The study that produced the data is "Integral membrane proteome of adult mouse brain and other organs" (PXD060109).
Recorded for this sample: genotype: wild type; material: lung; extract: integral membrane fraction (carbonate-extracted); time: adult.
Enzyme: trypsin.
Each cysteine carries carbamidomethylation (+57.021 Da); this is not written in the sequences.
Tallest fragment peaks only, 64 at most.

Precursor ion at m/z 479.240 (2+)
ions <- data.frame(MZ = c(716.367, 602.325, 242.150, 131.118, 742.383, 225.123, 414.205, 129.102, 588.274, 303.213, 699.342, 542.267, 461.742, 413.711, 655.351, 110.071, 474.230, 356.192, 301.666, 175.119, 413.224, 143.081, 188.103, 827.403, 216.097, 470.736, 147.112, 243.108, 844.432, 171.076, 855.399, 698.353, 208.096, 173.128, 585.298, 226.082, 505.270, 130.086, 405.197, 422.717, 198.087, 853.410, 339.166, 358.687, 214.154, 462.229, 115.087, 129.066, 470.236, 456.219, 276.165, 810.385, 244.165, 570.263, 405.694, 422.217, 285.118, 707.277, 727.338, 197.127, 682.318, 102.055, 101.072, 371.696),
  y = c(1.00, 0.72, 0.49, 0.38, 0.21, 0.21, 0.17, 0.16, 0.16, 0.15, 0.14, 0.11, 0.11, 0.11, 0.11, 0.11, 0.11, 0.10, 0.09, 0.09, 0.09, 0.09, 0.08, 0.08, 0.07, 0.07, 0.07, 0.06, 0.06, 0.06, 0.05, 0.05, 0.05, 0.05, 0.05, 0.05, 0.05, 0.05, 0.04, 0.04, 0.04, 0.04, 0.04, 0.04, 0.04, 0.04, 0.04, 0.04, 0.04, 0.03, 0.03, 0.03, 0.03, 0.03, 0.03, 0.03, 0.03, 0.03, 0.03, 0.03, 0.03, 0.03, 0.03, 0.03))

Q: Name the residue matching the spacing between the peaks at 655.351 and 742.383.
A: Here the gap is 87.032, a match for serine (S) with its residue mass of 87.032.

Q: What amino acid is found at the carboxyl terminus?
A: R, that is, arginine.

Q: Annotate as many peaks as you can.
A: 175.12 is y(1) +R; 276.17 is y(2) +T; 413.22 is y(3) +H; 542.27 is y(4) +E; 655.35 is y(5) +L; 742.38 is y(6) +S; 371.70 is y(6) 2+; 422.22 is y(7) 2+ +T; 216.10 is b(2) +NT; 682.32 is b(6); 413.71 is y(7)-NH3 2+; 198.09 is b(2)-H2O; 285.12 is b(3)-H2O; 188.10 is a(2); 470.24 is precursor-H2O 2+; 102.06 is Imm-E; 110.07 is Imm-H

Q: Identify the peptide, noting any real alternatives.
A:
- NTSLEHTR (99%)

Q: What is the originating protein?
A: Protein disulfide-isomerase TMX3 (Tmx3, Q8BXZ1), residues 261 to 268.

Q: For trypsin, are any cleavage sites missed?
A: No site was missed.